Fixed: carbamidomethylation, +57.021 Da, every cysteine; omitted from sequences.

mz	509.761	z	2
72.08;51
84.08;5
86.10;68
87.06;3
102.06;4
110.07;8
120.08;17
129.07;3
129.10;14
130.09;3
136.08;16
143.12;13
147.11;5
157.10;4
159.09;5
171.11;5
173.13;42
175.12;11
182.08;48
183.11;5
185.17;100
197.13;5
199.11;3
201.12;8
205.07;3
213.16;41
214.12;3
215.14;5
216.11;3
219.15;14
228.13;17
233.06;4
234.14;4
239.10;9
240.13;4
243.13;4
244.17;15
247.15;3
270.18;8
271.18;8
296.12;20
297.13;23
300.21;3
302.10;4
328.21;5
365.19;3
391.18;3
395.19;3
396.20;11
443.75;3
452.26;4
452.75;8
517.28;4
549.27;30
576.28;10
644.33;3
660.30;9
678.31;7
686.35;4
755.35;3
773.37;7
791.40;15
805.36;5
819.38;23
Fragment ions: 72.08 = imm V, 84.08 = imm K-17, 86.10 = imm L/I, 102.06 = imm E, 129.07 = b2, 129.10 = y1-18, 130.09 = y1-17, 147.11 = y1, 228.13 = b3, 234.14 = y2, 270.18 = internal GVL, 365.19 = y3, 396.20 = y7(2+), 549.27 = y5, 660.30 = y6-18, 678.31 = y6, 791.40 = y7
Sequence: AGVLEPSMSK
Certainty: probable, 90%
Lower-ranked matches: none
PTMs: none; Molecular formula: C43H75N11O15S; Calculated monoisotopic mass: 1017.5165 Da; Explained intensity: 32%; Bond coverage: 7 of 9; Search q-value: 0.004; From protein: T-complex protein 1 subunit alpha (SMACR_01159, A0A8S8ZE46); Protein positions: 513-522

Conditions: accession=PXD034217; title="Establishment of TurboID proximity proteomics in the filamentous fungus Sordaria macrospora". Sample source (organism): Sordaria macrospora. Experimental condition: material: mycelium; medium: Sordaria Westergaard's medium with 50 nM biotin and 40 mg/L arginine; time: 4 days growth; treatment: biotin boost 10 µM, 30 min; extract: biotin affinity purification (Strep-Tactin). Cleaved with trypsin. Data were collected on Q Exactive HF. Fragments with a clear isotope pattern were recalculated as singly charged ions.